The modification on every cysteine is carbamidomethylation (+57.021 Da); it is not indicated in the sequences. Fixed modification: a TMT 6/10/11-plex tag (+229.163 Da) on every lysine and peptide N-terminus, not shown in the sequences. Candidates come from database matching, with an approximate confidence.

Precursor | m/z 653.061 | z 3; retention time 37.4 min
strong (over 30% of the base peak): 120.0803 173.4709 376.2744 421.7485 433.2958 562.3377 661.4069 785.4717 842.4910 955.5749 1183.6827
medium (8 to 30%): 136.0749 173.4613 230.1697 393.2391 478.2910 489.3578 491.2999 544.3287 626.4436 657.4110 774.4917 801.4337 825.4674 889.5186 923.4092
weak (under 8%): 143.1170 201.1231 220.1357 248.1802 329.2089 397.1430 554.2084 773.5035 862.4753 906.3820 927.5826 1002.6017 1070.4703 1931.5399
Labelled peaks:
- y1, 376.27
- y2, 433.30
- y3, 562.34
- y4, 661.41
- y5, 774.49
- y6, 889.52
- y7, 1002.60
- b3, 544.33
- b4, 657.41
- b5, 785.47
- b6, 842.49
- b7, 955.57
- b9, 1183.68
- b6-17, 825.47
- a7, 927.58
- intact tag, 230.17
Plausible peptides:
1. SINLQGILDLVEGK 99%
Calculated mass: 1956.1661 Da
Intensity explained: 62%
Bond coverage: 11 of 13
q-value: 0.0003
Protein: Citrate synthase (CTHT_0010810, G0S0Q0)
Protein positions: 460-473
Organism: Chaetomium thermophilum

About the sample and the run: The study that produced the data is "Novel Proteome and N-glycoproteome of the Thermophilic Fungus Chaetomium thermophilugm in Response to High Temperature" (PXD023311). Sample origin: Thermochaetoides thermophila. Sample details: strain: CGMCC 3.17990; material: mycelium; medium: CCM medium; time: 3 days growth; temperature: 30, 50 and 55 °C mixed in one TMT set; fraction: 8. Protease used: trypsin. Fragment spectra were generated by HCD and measured on Q Exactive Plus.